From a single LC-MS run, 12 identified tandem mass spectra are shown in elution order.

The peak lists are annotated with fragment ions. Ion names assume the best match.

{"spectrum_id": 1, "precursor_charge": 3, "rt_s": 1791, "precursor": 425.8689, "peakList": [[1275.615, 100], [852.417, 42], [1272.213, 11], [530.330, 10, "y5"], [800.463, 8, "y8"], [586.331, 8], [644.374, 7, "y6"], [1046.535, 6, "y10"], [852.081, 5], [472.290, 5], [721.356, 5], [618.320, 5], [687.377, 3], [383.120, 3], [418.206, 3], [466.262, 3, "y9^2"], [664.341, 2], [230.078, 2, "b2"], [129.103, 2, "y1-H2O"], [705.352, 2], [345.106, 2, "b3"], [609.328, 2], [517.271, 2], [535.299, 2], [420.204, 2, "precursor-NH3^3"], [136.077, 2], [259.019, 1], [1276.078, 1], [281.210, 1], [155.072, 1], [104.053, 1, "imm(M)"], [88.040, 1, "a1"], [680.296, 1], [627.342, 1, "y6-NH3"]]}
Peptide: DNDMGVNPTKGK (90%)
Modified residues: none
Chemical formula: C51H86N16O20S
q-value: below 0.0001
Order taken from the database: D1-N2, G5-V6, P8-K12

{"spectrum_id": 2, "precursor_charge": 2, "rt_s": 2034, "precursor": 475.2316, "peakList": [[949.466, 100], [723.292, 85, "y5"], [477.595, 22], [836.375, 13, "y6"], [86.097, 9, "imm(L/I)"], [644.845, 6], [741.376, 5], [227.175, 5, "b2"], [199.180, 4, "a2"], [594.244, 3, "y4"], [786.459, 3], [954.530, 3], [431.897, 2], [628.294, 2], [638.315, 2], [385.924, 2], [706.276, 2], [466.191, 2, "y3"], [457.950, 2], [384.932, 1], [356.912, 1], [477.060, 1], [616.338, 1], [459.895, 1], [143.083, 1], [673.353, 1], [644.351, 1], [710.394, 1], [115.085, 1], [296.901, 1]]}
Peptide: IIEQC[+57.0215]MR (95%)
Modified residues: carbamidomethylation on C5
Chemical formula: C38H68N12O12S2
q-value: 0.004
Organism: Pseudomonas fluorescens
Order taken from the database: C5-R7

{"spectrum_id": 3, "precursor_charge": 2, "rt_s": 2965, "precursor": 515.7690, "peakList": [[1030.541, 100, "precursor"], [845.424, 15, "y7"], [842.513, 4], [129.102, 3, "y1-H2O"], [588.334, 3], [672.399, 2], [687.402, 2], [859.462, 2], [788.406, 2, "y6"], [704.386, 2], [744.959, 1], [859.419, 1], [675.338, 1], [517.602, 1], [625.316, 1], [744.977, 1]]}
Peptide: GKGFYFSPK (90%)
Modified residues: none
Chemical formula: C51H71N11O12
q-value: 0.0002
Order taken from the database: G1-K2, F4-K9

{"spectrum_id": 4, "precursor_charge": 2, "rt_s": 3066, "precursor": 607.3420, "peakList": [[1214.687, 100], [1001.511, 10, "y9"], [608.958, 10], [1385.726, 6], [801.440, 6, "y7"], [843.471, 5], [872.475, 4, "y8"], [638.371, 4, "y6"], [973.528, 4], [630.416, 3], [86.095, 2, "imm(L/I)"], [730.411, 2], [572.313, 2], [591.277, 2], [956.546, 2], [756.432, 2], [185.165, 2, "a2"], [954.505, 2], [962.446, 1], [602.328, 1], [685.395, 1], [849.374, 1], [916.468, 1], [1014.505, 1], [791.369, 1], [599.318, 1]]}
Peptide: LVEAYGHVGIR (90%)
Modified residues: none
Chemical formula: C55H88N16O15
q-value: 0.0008
Order taken from the database: L1-V2, G6-R11

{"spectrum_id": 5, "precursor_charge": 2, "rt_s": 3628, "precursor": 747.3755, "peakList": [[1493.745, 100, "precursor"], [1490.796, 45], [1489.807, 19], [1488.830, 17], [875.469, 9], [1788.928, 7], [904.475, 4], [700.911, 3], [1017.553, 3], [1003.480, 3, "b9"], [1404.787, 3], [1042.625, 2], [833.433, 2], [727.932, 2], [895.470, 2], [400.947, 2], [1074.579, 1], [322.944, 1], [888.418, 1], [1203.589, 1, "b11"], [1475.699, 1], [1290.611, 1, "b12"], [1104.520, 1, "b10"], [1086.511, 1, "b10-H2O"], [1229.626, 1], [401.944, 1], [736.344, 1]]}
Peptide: RGMILGMEDTVSGK (90%)
Modified residues: none
Chemical formula: C61H108N18O21S2
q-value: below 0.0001
Organism: Pseudomonas fluorescens
Order taken from the database: R1-D9, G13-K14

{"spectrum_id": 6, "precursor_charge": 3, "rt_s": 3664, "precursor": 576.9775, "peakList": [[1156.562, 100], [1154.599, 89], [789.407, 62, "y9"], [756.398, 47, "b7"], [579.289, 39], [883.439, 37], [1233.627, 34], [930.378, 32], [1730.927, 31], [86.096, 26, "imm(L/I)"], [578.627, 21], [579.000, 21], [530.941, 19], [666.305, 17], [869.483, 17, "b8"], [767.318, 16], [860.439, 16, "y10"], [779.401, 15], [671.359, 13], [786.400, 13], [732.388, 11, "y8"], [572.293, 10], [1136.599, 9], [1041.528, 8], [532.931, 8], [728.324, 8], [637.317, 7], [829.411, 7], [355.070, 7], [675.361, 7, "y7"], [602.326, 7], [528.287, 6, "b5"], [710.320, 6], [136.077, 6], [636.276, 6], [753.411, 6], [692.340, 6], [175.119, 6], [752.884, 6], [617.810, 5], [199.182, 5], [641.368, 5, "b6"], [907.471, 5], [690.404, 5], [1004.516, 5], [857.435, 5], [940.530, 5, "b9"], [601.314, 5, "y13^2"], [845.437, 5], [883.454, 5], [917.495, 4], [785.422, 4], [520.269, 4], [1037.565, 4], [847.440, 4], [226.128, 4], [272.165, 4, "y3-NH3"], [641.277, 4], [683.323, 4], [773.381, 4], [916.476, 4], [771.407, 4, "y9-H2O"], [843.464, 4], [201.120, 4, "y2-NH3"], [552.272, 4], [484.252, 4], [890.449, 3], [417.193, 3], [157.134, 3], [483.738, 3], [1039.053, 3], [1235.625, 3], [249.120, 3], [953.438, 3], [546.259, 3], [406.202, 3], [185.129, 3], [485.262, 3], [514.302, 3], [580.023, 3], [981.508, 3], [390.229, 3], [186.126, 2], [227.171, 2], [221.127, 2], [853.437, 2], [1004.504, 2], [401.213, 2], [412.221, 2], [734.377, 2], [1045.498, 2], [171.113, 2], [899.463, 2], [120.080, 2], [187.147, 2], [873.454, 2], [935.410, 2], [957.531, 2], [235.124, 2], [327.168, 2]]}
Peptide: TGNRVLDIAGGTGDLAAK (90%)
Modified residues: none
Chemical formula: C72H125N23O26
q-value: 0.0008
Organism: Pseudomonas fluorescens
Order taken from the database: T1-V5, T12-K18

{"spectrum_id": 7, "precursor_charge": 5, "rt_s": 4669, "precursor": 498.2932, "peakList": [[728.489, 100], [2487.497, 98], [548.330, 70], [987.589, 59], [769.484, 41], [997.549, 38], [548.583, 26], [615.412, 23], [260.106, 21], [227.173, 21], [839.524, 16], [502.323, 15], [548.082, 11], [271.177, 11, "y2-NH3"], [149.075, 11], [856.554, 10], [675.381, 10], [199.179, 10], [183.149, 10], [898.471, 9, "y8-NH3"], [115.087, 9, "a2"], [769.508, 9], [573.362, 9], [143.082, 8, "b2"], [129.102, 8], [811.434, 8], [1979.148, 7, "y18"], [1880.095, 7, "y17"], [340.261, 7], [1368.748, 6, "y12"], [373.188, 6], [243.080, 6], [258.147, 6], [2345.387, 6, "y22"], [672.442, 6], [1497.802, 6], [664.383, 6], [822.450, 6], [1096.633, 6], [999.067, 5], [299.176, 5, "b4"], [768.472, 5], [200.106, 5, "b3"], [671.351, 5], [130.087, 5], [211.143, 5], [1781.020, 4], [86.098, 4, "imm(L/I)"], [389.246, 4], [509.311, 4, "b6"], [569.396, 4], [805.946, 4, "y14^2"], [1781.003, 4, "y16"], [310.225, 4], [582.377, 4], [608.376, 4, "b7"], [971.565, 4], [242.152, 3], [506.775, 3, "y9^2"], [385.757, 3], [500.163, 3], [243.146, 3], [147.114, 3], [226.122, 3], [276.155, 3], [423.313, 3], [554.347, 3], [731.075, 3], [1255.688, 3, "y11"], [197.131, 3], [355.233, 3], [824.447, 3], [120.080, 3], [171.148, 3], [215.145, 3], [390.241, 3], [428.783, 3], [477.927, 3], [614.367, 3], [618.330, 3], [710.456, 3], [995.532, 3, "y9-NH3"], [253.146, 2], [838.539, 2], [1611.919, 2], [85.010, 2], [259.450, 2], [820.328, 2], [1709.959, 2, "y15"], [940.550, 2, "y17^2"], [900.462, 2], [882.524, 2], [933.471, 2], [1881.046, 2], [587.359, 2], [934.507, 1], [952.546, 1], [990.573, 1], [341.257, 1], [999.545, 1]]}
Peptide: AAGVPLVVAVNKIDKPGADLDRIR (90%)
Modified residues: none
Chemical formula: C110H191N33O32
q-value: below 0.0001
Organism: Pseudomonas fluorescens
Order taken from the database: P5-L6, N11-K12, D14-K15, P16-R24

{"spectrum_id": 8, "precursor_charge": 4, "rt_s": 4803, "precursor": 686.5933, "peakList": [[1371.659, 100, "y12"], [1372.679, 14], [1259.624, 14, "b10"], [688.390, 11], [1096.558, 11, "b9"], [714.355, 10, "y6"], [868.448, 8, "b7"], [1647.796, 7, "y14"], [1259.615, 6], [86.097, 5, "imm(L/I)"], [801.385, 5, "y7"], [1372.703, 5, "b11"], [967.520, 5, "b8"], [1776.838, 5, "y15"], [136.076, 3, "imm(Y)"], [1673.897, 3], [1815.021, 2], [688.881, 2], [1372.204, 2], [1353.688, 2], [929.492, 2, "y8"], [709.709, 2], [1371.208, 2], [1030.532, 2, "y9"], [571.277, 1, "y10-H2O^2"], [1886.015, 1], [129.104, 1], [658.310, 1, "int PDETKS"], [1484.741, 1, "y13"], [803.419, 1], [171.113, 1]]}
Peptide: ILFHGWNVEYLPDETKSPQENAR (90%)
Modified residues: none
Chemical formula: C124H183N33O38
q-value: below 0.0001
Organism: Pseudomonas fluorescens
Order taken from the database: I1-N7, P12-E14, P18-R23

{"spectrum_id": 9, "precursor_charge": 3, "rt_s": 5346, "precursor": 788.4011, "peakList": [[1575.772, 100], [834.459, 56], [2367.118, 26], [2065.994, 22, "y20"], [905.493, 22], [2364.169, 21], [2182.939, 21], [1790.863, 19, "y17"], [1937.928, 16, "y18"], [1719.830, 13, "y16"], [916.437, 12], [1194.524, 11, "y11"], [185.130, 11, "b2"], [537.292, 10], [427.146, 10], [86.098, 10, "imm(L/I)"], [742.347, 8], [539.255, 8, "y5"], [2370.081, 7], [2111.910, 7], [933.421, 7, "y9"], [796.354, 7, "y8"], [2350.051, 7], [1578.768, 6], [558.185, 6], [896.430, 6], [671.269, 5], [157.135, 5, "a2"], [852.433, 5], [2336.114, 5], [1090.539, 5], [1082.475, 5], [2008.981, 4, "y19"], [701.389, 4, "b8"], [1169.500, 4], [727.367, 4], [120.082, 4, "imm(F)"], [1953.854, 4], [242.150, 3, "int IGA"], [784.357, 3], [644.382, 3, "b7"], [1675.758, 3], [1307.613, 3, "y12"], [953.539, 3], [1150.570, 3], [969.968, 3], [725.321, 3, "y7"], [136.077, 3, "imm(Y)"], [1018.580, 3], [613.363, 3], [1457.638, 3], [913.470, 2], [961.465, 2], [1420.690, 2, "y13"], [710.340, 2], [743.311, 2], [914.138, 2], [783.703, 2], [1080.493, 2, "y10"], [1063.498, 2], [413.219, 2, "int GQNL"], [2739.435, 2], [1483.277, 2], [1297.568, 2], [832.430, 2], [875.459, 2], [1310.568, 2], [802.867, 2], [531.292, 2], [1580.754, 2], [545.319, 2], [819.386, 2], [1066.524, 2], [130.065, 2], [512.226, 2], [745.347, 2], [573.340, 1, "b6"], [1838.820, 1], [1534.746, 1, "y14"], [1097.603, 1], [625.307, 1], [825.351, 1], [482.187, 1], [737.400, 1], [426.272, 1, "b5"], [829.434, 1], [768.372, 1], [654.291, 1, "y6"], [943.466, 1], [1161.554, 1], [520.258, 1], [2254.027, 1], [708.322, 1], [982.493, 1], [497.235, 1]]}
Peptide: ALIGAFAGQNLINFHAADGSGYR (99%)
Modified residues: none
Chemical formula: C106H159N31O31
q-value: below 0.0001
Order taken from the database: A1-L2, G19-R23

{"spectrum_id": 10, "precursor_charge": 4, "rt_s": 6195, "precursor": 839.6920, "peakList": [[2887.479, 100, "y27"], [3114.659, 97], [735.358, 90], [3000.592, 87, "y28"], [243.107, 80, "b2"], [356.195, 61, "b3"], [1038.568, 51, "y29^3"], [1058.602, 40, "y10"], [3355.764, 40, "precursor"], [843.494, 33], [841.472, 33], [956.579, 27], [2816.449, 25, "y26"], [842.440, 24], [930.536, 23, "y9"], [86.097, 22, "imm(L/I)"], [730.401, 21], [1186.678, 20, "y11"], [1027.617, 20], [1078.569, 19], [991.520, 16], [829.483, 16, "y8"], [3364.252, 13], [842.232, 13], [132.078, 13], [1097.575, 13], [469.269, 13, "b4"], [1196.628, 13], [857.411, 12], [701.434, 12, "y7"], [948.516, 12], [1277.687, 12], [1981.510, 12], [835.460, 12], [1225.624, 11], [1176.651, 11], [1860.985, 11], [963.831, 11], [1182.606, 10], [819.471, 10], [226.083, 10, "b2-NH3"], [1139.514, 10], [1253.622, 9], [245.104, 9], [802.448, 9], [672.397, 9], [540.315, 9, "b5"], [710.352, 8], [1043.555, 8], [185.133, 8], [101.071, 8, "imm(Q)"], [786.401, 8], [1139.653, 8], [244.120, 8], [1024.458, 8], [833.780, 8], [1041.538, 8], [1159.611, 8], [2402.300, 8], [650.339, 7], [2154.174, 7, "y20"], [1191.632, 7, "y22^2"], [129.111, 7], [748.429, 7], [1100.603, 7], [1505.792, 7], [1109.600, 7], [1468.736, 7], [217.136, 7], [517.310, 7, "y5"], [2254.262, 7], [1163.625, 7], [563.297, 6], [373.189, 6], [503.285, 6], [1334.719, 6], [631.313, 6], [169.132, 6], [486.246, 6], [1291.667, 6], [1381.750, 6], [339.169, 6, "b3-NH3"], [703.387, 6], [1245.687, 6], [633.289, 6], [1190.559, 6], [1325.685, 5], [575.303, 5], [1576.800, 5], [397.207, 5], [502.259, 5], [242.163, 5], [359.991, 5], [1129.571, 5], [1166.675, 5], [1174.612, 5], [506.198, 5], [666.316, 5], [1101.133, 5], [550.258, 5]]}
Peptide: NQLLASMTDEVGHLVLGNNYKQTQALSLAAR (90%)
Modified residues: none
Chemical formula: C144H239N43O47S
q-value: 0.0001
Order taken from the database: N1-Q2, S6-D9, E10-V11, G12-Y20, A25-L26, S27-R31

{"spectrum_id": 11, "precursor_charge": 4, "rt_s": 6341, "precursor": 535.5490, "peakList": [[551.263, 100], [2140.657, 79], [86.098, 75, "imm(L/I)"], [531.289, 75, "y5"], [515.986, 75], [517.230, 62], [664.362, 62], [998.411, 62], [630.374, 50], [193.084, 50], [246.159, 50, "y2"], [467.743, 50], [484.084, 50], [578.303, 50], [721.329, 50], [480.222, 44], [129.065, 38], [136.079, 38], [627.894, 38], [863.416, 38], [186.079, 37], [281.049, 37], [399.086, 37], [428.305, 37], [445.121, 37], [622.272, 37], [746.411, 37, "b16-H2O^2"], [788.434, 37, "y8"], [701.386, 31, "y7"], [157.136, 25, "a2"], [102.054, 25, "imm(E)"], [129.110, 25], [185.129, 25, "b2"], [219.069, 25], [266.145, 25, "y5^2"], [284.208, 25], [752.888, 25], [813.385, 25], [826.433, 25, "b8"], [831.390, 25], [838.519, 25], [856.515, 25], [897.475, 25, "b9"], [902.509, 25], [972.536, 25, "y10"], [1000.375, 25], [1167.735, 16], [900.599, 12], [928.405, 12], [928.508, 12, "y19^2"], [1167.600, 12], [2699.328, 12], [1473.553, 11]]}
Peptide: AIVAEVNEAAKAALSAVVADAR (90%)
Modified residues: none
Chemical formula: C92H159N27O31
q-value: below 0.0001
Organism: Pseudomonas fluorescens
Order taken from the database: A1-I2, A4-E8, A10-A12, A13-L14, A16-V17, V18-D20, A21-R22

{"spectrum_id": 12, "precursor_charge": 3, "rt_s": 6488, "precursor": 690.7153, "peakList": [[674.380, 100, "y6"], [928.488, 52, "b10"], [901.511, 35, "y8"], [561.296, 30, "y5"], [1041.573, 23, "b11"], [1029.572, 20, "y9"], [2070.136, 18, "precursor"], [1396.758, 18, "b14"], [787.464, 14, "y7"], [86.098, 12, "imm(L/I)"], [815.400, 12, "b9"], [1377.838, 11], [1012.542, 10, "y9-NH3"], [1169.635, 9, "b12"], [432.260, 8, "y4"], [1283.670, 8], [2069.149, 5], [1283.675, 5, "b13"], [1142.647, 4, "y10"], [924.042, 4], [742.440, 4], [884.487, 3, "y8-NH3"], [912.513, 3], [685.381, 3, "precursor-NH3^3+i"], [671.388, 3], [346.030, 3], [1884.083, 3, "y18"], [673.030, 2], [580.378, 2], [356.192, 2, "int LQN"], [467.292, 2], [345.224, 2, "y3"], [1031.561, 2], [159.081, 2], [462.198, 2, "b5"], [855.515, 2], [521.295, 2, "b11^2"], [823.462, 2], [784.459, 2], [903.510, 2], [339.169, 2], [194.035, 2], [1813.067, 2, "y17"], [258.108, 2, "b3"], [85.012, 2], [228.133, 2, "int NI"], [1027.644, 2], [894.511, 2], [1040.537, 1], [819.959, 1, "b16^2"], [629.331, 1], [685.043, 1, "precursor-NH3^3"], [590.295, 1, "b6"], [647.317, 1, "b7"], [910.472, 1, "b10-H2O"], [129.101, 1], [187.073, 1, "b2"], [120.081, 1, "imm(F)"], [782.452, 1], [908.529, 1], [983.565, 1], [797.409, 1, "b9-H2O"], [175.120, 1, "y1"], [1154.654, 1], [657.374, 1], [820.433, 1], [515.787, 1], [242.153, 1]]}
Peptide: DAAGFKGPALLQNILESGLR (99%)
Modified residues: none
Chemical formula: C92H152N26O28
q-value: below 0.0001
Organism: Pseudomonas fluorescens
Order taken from the database: D1-A2, G4-F5, P8-A9, G18-L19

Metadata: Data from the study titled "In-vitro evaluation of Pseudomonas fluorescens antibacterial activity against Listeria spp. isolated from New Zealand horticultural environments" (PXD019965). In terms of species, the sample is from Pseudomonas fluorescens. Pseudomonas fluorescens isolates from an apple packhouse that inhibit Listeria on solid media were profiled by whole-cell lysate proteomics to compare secretion system proteins, especially the type VI secretion system, among strains. Four strains were analysed. Cultures grown 24 h in BHI broth, pelleted; whole-cell lysates urea-denatured, cysteines alkylated with iodoacetamide, trypsin digested; nanoLC-MS/MS on TripleTOF 6600 with information-dependent acquisition, ProteinPilot search against UniProt P. fluorescens. Recorded for this sample: material: cells; medium: BHI broth; time: 24 h growth; extract: whole-cell lysate, tryptic digest. Digestion of the proteins employed trypsin. Run on TripleTOF 6600.